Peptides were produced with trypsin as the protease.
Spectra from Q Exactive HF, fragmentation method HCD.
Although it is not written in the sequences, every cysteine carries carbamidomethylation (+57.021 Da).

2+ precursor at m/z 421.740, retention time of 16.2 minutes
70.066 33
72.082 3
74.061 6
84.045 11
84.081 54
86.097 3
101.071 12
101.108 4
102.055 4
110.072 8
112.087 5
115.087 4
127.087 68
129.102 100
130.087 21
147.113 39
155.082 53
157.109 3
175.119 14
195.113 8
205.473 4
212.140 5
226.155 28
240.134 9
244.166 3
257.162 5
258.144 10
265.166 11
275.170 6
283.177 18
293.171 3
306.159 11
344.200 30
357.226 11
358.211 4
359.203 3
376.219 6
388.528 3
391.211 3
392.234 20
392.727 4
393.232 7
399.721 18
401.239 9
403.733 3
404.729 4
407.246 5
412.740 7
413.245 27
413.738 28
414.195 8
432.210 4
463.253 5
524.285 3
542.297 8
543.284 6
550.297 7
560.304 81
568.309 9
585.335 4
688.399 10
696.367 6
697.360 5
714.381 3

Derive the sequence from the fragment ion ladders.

The precursor, m/z 421.740 with charge state 2+, has neutral mass 841.465 Da.

y fragments, read from the C-terminus, starting with one water and one proton (19.018):
y1 147.113: +128.095 = K
y2 275.170: +128.057 = Q
y3 376.219: +101.049 = T
y4 463.253: +87.034 = S
y5 560.304: +97.051 = P
y6 688.399: +128.095 = K
Subtracting the last y ion from MH+: 154.07 = tentatively G + P, order unknown

b series, reading in from the N-terminus, initial value a proton (1.007):
b2 155.082: +154.075 = tentatively G + P, order unknown
b3 283.177: +128.095 = K
b? 568.309: +285.132 = tentatively E + R, or V + W, order unknown
b? 696.367: +128.058 = Q
Mass difference, last b ion to MH+ minus H2O: 128.10 = K

Result: <gap 154.075>KPSTQK, incomplete where a mass is shown.

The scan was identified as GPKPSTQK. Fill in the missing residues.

The gap of 154.075 is GP, calculated 154.074.
Calculated mass 841.466 Da; observed 841.465 Da.

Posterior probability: 0.99
Marked peaks:
y1: 147.11
y2: 275.17
y3: 376.22
y4: 463.25
y5: 560.30
y6: 688.40
y7²⁺: 393.23
b2: 155.08
b3: 283.18
b6: 568.31
b7: 696.37
y1-H2O: 129.10
y1-NH3: 130.09
y2-H2O: 257.16
y2-NH3: 258.14
y3-H2O: 358.21
y5-H2O: 542.30
b3-H2O: 265.17
b6-H2O: 550.30
a2: 127.09
int. PK: 226.16
int. PSTQ: 414.20
immonium P: 70.07
immonium T: 74.06
immonium Q-NH3: 84.05
immonium K-NH3: 84.08
immonium Q: 101.07
immonium K: 101.11